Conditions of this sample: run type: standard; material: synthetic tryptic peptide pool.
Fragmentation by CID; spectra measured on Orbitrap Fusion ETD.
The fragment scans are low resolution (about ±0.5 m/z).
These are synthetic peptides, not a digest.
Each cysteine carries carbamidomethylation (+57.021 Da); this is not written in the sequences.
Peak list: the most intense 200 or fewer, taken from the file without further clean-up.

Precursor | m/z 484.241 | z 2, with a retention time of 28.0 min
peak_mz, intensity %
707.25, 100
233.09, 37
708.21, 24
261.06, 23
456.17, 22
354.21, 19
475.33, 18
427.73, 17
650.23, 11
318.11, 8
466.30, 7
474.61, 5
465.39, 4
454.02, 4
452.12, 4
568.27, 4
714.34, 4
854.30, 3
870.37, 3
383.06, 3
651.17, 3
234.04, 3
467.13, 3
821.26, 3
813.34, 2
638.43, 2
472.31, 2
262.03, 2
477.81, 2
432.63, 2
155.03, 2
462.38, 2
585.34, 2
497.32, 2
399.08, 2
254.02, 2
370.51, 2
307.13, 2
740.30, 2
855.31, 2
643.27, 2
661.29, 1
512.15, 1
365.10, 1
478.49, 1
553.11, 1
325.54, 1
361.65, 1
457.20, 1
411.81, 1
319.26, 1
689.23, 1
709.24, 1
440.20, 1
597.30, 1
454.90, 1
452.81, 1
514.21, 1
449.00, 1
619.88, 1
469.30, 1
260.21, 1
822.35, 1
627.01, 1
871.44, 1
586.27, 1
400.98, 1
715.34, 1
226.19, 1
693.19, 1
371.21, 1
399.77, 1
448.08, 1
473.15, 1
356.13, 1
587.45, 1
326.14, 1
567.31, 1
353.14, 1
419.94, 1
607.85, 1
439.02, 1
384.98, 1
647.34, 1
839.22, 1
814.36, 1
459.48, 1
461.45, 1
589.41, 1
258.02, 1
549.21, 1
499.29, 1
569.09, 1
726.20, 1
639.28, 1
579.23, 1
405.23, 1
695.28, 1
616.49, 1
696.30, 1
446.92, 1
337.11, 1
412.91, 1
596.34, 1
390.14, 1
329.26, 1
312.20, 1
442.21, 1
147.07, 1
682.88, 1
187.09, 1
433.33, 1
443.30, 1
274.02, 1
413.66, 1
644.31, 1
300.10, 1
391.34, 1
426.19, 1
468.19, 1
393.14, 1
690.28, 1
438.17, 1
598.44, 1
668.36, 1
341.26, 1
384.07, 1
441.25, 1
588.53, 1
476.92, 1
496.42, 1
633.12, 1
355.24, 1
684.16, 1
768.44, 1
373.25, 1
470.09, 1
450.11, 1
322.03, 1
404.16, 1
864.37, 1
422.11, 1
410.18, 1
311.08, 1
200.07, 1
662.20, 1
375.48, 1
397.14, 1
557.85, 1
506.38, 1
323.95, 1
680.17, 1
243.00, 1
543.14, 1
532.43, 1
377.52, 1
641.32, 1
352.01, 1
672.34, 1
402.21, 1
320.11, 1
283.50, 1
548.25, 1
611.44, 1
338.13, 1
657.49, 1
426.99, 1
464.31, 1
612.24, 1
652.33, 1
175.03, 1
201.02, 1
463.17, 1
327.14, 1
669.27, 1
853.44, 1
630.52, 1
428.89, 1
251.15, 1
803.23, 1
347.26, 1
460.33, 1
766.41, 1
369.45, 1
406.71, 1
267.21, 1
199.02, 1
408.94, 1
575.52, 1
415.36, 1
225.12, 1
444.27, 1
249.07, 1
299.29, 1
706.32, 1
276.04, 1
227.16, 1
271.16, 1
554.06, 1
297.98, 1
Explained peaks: y3 +M(ox)CK (454.02) | y5 +PV (650.23) | y6 +G (707.25) | y6^2 (354.21) | y7 +F (854.30) | y7^2 (427.73) | b2 +LF (261.06) | b3 +G (318.11) | b7 (821.26) | a2 (233.09) | precursor-H2O^2 (475.33) | y3 M+1 (454.90) | y5 M+1 (651.17) | y6 M+1 (708.21) | b7 M+1 (822.35) | y7 M+1 (855.31)
Top hit: LFGPVM(ox)CK [99%]
Share of listed intensity explained: 58%
Bond coverage: 5 of 7
Order not fixed by the main ion series: P4-V5, M6-C7